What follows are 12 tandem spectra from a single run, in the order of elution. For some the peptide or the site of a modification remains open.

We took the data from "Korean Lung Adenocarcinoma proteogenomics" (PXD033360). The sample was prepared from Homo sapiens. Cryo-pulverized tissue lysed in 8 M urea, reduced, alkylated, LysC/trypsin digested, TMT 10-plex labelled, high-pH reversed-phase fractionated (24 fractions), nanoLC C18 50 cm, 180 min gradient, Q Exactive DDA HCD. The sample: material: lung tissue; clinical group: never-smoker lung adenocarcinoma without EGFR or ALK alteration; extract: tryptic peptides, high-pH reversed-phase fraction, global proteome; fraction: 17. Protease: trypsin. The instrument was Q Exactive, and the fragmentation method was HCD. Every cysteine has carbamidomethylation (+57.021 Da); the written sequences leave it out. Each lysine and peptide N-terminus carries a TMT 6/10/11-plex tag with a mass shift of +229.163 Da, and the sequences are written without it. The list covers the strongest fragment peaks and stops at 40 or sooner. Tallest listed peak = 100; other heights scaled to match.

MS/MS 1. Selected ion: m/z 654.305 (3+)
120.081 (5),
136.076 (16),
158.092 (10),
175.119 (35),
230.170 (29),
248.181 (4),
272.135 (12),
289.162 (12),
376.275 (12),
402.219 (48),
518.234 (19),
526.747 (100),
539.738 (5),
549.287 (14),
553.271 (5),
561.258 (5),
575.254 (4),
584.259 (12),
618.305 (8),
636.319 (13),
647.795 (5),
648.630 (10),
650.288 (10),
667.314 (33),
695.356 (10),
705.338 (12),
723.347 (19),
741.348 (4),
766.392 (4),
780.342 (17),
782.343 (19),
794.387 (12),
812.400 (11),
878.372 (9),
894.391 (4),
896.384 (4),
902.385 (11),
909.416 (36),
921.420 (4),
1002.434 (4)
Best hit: GDFSSAN[+0.9840]NRDNTYNR
Estimated probability: 99%
Runners-up: none
Elemental formula: C77[13C]4H122N25[15N]O31
Explained intensity: 88%
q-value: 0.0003
Taxon: Homo sapiens
Order not fixed by the main ion series: G1-D2, N8-R9, T12-Y13
Peaks accounted for: 120.081 Imm-F; 136.076 Imm-Y; 158.092 y1-NH3; 175.119 y1; 230.170 intact tag; 272.135 y2-NH3; 289.162 y2; 402.219 b2; 518.234 y8-NH3(2+); 526.747 y8(2+); 549.287 b3; 553.271 y4; 575.254 y9-H2O(2+); 584.259 y9(2+); 618.305 b4-H2O; 636.319 b4; 647.795 b10(2+); 648.630 p-NH3(3+); 650.288 y5-NH3; 667.314 y5; 695.356 a5; 705.338 b5-H2O; 723.347 b5; 766.392 a6; 780.342 y13(2+); 782.343 y6; 794.387 b6; 909.416 b7; 921.420 y7-NH3

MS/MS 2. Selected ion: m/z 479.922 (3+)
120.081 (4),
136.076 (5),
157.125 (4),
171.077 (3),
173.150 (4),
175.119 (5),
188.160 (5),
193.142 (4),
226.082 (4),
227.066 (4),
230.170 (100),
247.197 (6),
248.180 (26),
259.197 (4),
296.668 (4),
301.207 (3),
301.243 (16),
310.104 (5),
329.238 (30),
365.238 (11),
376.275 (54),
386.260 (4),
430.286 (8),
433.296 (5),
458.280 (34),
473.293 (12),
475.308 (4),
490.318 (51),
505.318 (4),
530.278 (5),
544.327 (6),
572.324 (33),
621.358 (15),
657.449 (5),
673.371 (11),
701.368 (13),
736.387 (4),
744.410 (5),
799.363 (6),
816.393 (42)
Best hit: VENEDMNK picked at isotope +1
Estimated probability: 99%
Runners-up: none
Elemental formula: C54[13C]8H103N13[15N]2O21S
Explained intensity: 77%
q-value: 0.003
Taxon: Homo sapiens
Order not fixed by the main ion series: none
Peaks accounted for: 230.170 intact tag; 301.243 a1; 329.238 b1; 376.275 y1; 430.286 a2; 458.280 b2; 473.293 y2-NH3; 490.318 y2; 544.327 a3; 572.324 b3; 621.358 y3; 673.371 a4; 701.368 b4; 736.387 y4; 799.363 b5-NH3; 816.393 b5

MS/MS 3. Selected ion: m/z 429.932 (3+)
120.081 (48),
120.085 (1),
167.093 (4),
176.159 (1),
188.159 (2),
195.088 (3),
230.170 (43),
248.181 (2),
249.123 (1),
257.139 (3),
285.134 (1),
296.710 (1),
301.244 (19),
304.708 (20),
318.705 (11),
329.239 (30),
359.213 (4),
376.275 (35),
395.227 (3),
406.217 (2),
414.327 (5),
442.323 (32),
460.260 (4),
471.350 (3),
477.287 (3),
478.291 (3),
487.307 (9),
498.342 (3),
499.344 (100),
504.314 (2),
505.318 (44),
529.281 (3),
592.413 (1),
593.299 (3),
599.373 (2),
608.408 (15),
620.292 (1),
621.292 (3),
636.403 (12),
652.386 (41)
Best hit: VLGHFEK
Estimated probability: 99%
Runners-up: none
Elemental formula: C55[13C]8H100N12[15N]2O14
Explained intensity: 88%
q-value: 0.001
Order not fixed by the main ion series: none
Peaks accounted for: 120.081 Imm-F; 167.093 int GH-CO; 195.088 int GH; 230.170 intact tag; 257.139 int HF-CO; 285.134 int HF; 301.244 a1; 318.705 b4(2+); 329.239 b1; 376.275 y1; 395.227 y4(2+); 414.327 a2; 442.323 b2; 471.350 a3; 487.307 y2-H2O; 499.344 b3; 505.318 y2; 608.408 a4; 636.403 b4; 652.386 y3

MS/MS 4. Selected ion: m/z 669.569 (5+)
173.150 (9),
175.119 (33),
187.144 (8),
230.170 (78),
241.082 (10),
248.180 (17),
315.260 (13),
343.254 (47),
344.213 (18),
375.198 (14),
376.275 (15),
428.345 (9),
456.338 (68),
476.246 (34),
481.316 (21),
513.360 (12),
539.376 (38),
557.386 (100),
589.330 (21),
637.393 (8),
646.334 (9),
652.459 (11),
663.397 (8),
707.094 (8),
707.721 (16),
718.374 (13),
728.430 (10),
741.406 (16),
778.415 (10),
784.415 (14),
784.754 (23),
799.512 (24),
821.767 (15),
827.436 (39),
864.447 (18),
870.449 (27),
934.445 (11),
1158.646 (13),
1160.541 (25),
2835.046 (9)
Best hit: LITLEEEM[+15.9949]TKYKPESEELTAER picked at isotope +1
Estimated probability: 99%
Runners-up: none
Elemental formula: C138[13C]12H247N30[15N]3O49S
Explained intensity: 62%
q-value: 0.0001
Taxon: Homo sapiens
Order not fixed by the main ion series: L4-E5, E6-K12, P13-E14, S15-E16, A20-E21
Peaks accounted for: 175.119 y1; 230.170 intact tag; 315.260 a1; 343.254 b1; 375.198 y3; 428.345 a2; 456.338 b2; 476.246 y4; 539.376 b3-H2O; 557.386 b3; 589.330 y5; 652.459 b4-H2O; 718.374 y6; 728.430 b12(3+); 799.512 b5; 934.445 y8; 1160.541 y10

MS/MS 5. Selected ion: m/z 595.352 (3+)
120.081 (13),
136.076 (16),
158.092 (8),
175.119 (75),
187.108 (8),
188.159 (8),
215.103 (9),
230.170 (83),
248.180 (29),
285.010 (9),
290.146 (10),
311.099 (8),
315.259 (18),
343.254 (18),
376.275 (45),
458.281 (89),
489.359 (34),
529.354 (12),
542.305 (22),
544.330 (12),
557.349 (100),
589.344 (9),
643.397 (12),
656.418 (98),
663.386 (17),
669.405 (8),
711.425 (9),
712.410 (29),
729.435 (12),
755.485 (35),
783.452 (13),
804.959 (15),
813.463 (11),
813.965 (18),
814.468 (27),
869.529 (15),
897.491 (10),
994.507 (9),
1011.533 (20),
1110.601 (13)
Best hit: IDVVVNNAGILRDR picked at isotope +1
Estimated probability: 99%
Runners-up: none
Elemental formula: C74[13C]4H136N23[15N]O23
Explained intensity: 73%
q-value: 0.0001
Taxon: Homo sapiens
Order not fixed by the main ion series: N7-A8, G9-R12
Peaks accounted for: 158.092 y1-NH3; 175.119 y1; 187.108 int DV-CO; 215.103 int DV; 230.170 intact tag; 290.146 y2; 315.259 a1; 343.254 b1; 458.281 b2; 529.354 a3; 542.305 y4-NH3; 557.349 b3; 589.344 p-NH3(3+); 656.418 b4; 663.386 y12(2+); 711.425 y6-H2O; 712.410 y6-NH3; 729.435 y6; 755.485 b5; 783.452 y7-NH3; 869.529 b6; 897.491 y8-NH3; 1011.533 y9-NH3; 1110.601 y10-NH3

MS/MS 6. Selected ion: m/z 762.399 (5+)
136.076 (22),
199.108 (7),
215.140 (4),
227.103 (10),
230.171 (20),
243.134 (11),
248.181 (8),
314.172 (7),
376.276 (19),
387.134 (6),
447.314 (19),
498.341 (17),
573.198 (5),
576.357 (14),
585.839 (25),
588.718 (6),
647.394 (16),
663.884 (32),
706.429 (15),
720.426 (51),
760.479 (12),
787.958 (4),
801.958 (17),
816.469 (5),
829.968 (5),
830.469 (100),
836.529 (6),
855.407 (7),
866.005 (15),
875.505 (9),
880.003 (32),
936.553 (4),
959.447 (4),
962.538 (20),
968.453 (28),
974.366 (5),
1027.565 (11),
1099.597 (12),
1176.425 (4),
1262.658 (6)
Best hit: TLSALRSPDVGLYGVIPECGETYHSDLAEAK picked at isotope +1
Estimated probability: 99%
Runners-up: none
Elemental formula: C162[13C]8H270N40[15N]2O54S
Explained intensity: 81%
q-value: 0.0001
Taxon: Homo sapiens
Order not fixed by the main ion series: T1-D9, V10-G11, P17-E18, C19-T22
Peaks accounted for: 136.076 Imm-Y; 199.108 int PE-CO; 227.103 int PE; 230.171 intact tag; 314.172 int LAE; 376.276 y1; 387.134 int PEC; 447.314 y2; 573.198 int PECGE; 576.357 y3; 585.839 b9(2+); 647.394 y4; 663.884 b11(2+); 720.426 b12(2+); 760.479 y5; 801.958 b13(2+); 830.469 b14(2+); 855.407 y13(2+); 875.505 y6; 880.003 b15(2+); 936.553 b16(2+); 959.447 y15-H2O(2+); 962.538 y7; 968.453 y15(2+); 1099.597 y8; 1262.658 y9

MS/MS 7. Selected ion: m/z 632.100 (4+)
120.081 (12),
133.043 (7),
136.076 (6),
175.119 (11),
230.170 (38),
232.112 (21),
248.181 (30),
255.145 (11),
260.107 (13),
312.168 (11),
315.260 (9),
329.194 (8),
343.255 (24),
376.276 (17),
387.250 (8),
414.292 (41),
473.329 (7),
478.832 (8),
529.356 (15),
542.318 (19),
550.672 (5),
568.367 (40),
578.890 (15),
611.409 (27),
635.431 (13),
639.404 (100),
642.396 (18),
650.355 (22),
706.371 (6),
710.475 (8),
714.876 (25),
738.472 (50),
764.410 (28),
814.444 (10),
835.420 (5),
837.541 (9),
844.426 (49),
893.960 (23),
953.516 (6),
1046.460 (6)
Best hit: IAPGAVVCVESEIRGDVTIGPR picked at isotope +1
Estimated probability: 99%
Runners-up: none
Elemental formula: C106[13C]4H187N30[15N]O34S
Explained intensity: 81%
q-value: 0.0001
Taxon: Homo sapiens
Order not fixed by the main ion series: P3-G4, S11-E12, I13-R14, G15-D16, V17-I19, G20-P21
Peaks accounted for: 133.043 Imm-C(cam); 175.119 y1; 230.170 intact tag; 232.112 int VC-CO; 255.145 y2-NH3; 260.107 int VC; 312.168 y3-NH3; 315.260 a1; 329.194 y3; 343.255 b1; 414.292 b2; 542.318 y10(2+); 568.367 b4; 611.409 a5; 639.404 b5; 642.396 y6; 650.355 y12(2+); 710.475 a6; 714.876 y13(2+); 738.472 b6; 764.410 y14(2+); 814.444 y8; 835.420 y15-H2O(2+); 837.541 b7; 844.426 y15(2+); 893.960 y16(2+); 953.516 y9-NH3

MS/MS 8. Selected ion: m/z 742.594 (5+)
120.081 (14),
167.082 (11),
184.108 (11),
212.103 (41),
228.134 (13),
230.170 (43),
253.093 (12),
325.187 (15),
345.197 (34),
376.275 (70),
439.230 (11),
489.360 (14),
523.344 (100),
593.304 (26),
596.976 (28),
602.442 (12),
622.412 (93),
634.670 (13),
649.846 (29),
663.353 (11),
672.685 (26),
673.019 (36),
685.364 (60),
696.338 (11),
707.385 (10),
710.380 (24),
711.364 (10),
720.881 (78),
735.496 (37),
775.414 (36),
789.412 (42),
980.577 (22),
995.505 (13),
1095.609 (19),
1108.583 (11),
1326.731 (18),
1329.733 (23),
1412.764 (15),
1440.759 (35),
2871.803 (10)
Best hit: DHDRFWVLAAHPNLNLFAAGHDGGMIVFK picked at isotope +2
Estimated probability: 70%
Runners-up: DHDRFWVLAAHPNLN[+0.9840]LFAAGHDGGMIVFK picked at isotope +1 15%; DHDRFWVLAAHPN[+0.9840]LNLFAAGHDGGMIVFK picked at isotope +1 10%
Either deamidation, or the instrument picked a heavier isotope.
Taxon: Homo sapiens
Peaks accounted for (top candidate): 120.081 Imm-F; 184.108 int PN-CO; 212.103 int PN; 228.134 int NL; 230.170 intact tag; 253.093 int HD; 325.187 int PNL; 345.197 b1; 376.275 y1; 439.230 int PNLN; 523.344 y2; 593.304 b7(2+); 596.976 b13(3+); 622.412 y3; 634.670 b14(3+); 649.846 b8(2+); 672.685 b15(3+); 673.019 b15(3+) isotope; 685.364 b9(2+); 707.385 y12-H2O(2+); 710.380 b16(3+); 720.881 b10(2+); 735.496 y4; 789.412 b11(2+); 980.577 y7; 1095.609 y8; 1412.764 a10; 1440.759 b10

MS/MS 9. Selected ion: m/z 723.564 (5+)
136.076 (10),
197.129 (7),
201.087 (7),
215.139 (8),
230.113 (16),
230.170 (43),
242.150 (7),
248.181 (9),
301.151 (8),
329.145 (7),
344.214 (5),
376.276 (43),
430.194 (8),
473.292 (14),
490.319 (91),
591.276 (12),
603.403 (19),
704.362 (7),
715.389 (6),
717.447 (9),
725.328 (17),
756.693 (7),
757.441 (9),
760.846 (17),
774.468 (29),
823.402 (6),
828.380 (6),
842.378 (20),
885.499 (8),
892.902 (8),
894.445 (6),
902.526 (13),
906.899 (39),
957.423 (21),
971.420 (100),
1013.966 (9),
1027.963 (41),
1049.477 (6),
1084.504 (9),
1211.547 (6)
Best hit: NSCISEEERDAYEELLTQAEIQGNINK picked at isotope +2
Estimated probability: 98%
Runners-up: none
Elemental formula: C146[13C]8H249N39[15N]2O56S
Explained intensity: 89%
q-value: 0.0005
Taxon: Homo sapiens
Order not fixed by the main ion series: S2-C3, S5-E7, E8-D10, T17-I21
Peaks accounted for: 136.076 Imm-Y; 197.129 int LT-H2O; 201.087 int AE; 215.139 int LT; 230.113 int TQ; 230.170 intact tag; 242.150 int IQ; 301.151 int TQA; 329.145 int QAE; 344.214 b1; 376.276 y1; 430.194 int TQAE; 473.292 y2-NH3; 490.319 y2; 591.276 b3; 603.403 y3; 704.362 b4; 717.447 y4; 725.328 b10(2+); 757.441 y5-NH3; 760.846 b11(2+); 774.468 y5; 842.378 b12(2+); 885.499 y6-NH3; 902.526 y6; 906.899 b13(2+); 971.420 b14(2+); 1027.963 b15(2+); 1049.477 b7; 1084.504 b16(2+)

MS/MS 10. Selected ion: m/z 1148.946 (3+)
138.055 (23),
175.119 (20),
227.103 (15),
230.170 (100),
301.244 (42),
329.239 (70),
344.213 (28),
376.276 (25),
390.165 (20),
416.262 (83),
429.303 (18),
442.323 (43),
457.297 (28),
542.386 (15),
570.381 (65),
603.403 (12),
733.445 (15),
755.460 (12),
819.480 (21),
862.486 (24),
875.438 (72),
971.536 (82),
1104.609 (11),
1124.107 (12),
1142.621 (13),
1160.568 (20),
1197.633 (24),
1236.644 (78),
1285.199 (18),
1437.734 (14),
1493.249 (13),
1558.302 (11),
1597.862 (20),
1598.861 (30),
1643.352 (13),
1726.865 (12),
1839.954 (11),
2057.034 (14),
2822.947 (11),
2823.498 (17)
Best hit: VIQGQTDPEYLLLGQRLEGLDTGWN[+0.9840]ALGR picked at isotope +2
Estimated probability: 90%
Runners-up: none
Elemental formula: C150[13C]4H245N40[15N]O48
Explained intensity: 66%
Taxon: Homo sapiens
Order not fixed by the main ion series: G4-Q5, T6-D7, P8-E9, Y10-E18, G19-D21, T22-N25, A26-G28
Peaks accounted for: 175.119 y1; 227.103 int PE; 230.170 intact tag; 301.244 a1; 329.239 b1; 390.165 int PEY; 416.262 y4; 442.323 b2; 542.386 a3; 570.381 b3; 755.460 b5; 875.438 y8; 971.536 b7; 1160.568 y11; 1197.633 b9; 1236.644 y22(2+); 1726.865 y16-NH3

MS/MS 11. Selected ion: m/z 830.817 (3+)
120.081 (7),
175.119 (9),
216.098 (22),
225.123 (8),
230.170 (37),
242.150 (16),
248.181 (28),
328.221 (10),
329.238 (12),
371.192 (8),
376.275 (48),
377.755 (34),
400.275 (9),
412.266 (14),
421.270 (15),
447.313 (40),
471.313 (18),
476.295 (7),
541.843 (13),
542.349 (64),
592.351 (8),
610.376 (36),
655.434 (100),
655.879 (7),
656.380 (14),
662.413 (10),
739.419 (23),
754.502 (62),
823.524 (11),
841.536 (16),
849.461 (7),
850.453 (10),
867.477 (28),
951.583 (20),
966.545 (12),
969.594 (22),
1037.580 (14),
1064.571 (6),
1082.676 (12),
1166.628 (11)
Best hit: VAAALVSQIQLEAVQEYAK picked at isotope +1
Estimated probability: 99%
Runners-up: none
Elemental formula: C107[13C]8H191N25[15N]2O33
Explained intensity: 78%
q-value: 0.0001
Taxon: Homo sapiens
Order not fixed by the main ion series: Q10-L11
Peaks accounted for: 216.098 int SQ; 230.170 intact tag; 242.150 int QI; 329.238 b1; 371.192 int QLE; 376.275 y1; 400.275 b2; 447.313 y2; 471.313 b3; 542.349 b4; 610.376 y3; 655.434 b5; 739.419 y4; 754.502 b6; 823.524 b7-H2O; 841.536 b7; 849.461 y5-H2O; 850.453 y5-NH3; 867.477 y5; 951.583 b8-H2O; 966.545 y6; 969.594 b8; 1037.580 y7; 1082.676 b9; 1166.628 y8

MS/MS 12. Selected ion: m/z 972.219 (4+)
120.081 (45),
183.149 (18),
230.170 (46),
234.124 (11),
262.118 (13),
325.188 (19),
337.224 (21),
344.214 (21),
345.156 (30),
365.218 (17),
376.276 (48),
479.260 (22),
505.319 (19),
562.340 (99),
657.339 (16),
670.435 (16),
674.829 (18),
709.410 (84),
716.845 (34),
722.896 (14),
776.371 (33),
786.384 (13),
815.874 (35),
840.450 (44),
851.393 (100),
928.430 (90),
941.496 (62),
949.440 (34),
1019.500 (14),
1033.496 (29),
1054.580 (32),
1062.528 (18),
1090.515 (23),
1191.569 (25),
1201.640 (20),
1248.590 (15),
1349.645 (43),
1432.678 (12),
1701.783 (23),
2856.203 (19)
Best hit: NPTDEYLDAMMNEAPGPINFTMFLTMFGEK picked at isotope +3
Estimated probability: 80%
Runners-up: NPTDEYLDAMMN[+0.9840]EAPGPINFTMFLTMFGEK picked at isotope +2 5%; NPTDEYLDAMMNEAPGPIN[+0.9840]FTMFLTMFGEK picked at isotope +2 5%
Either deamidation, or the instrument picked a heavier isotope.
Taxon: Homo sapiens
Peaks accounted for (top candidate): 120.081 Imm-F; 230.170 intact tag; 234.124 int NF-CO; 262.118 int NF; 325.188 int PIN; 344.214 b1; 365.218 int PGPI; 376.276 y1; 479.260 int PGPIN; 505.319 y2; 562.340 y3; 657.339 b4; 709.410 y4; 786.384 b5; 840.450 y5; 941.496 y6; 949.440 b6; 1054.580 y7; 1062.528 b7; 1201.640 y8; 1248.590 b9